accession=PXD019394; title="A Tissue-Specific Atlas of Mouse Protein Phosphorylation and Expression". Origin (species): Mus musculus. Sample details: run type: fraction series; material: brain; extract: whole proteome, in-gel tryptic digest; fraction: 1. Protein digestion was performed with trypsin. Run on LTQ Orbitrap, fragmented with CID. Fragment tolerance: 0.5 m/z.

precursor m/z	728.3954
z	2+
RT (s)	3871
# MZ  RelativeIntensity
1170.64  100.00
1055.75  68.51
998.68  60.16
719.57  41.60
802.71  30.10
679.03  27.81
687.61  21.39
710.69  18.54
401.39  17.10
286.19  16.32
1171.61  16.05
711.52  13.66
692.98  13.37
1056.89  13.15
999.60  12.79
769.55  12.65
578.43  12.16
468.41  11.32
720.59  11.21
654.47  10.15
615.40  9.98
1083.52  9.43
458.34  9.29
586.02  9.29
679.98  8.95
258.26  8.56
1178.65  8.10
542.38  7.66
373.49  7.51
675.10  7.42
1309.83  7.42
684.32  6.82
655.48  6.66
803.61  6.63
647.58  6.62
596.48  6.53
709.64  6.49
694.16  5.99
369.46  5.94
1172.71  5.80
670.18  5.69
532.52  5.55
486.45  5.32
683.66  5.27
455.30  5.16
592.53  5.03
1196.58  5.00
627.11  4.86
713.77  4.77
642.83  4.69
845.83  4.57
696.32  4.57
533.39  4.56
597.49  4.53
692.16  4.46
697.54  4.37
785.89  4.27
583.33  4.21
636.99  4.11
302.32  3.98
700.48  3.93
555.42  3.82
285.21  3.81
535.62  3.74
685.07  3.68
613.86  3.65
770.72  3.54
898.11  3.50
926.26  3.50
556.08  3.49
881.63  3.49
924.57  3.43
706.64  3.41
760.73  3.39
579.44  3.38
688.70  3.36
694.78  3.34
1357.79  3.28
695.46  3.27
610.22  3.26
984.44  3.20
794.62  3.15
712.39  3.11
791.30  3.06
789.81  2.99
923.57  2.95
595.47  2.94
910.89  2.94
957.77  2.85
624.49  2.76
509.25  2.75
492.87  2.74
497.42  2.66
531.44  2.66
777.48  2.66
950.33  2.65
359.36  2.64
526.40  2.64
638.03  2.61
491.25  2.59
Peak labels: y3 +LLK at 373.49, y4 +I at 486.45, y6 +SN at 687.61, y7 +D at 802.71, y9 +PV at 998.68, y10 +G at 1055.75, y11 +D at 1170.64, y11 2+ at 586.02, y12 2+ +W at 679.03, b2 +VW at 286.19, b3 +D at 401.39, b4 +G at 458.34, b5 +P at 555.42, b6 +V at 654.47, b7 +D at 769.55, b10 +SNI at 1083.52, b11 +L at 1196.58, b12 +L at 1309.83, y4-H2O at 468.41, b11-H2O at 1178.65, a2 at 258.26, parent-H2O 2+ at 719.57, y6 M+1 at 688.70, b7 M+1 at 770.72, y7 M+1 at 803.61, y9 M+1 at 999.60, y10 M+1 at 1056.89, y11 M+1 at 1171.61
What it could be: {"VWDGPVDSNILLK": 0.99}
Modified residues: none; Formula: C67H106N16O20; Theoretical neutral mass: 1454.7769 Da; Error: -0.5 ppm; Explained intensity: 61%; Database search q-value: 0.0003; From protein: CUB and sushi domain-containing protein 1 (Csmd1, Q923L3); Protein's organism: Mus musculus; Order not fixed by the main ion series: S8-N9